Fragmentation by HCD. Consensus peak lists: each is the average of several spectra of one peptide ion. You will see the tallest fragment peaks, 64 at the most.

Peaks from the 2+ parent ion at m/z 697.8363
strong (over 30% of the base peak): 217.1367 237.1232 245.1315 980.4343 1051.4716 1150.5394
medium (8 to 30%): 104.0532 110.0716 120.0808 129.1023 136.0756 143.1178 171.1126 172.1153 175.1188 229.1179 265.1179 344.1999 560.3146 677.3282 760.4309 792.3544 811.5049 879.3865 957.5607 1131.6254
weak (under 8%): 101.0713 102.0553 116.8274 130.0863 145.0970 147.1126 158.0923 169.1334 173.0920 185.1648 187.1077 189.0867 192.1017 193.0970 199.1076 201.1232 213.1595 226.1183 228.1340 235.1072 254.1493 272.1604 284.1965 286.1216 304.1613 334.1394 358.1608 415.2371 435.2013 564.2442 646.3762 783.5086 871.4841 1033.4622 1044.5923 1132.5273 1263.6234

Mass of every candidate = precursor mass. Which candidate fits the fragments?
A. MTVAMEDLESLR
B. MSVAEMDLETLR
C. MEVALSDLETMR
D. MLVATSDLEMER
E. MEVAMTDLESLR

Answer: D

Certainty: very high
Peak annotations:
102.0553,imm. E
104.0532,imm. M
143.1178,internal VA-CO
145.0970,internal AT-CO
158.0923,y(1)-NH3+
171.1126,internal VA
173.0920,internal AT
175.1188,y(1)+
185.1648,internal LV-CO
189.0867,internal TS
201.1232,internal DL-CO
213.1595,internal LV
217.1367,a(2)+
229.1179,internal DL
245.1315,b(2)+
254.1493,internal VAT-H2O
272.1604,internal VAT
284.1965,internal LVA
304.1613,y(2)+
344.1999,b(3)+
358.1608,internal DLE
415.2371,b(4)+
435.2013,y(3)+
564.2442,y(4)+
677.3282,y(5)+
792.3544,y(6)+
879.3865,y(7)+
980.4343,y(8)+
1033.4622,y(9)-H2O+
1051.4716,y(9)+
1132.5273,y(10)-H2O+
1150.5394,y(10)+
1263.6234,y(11)+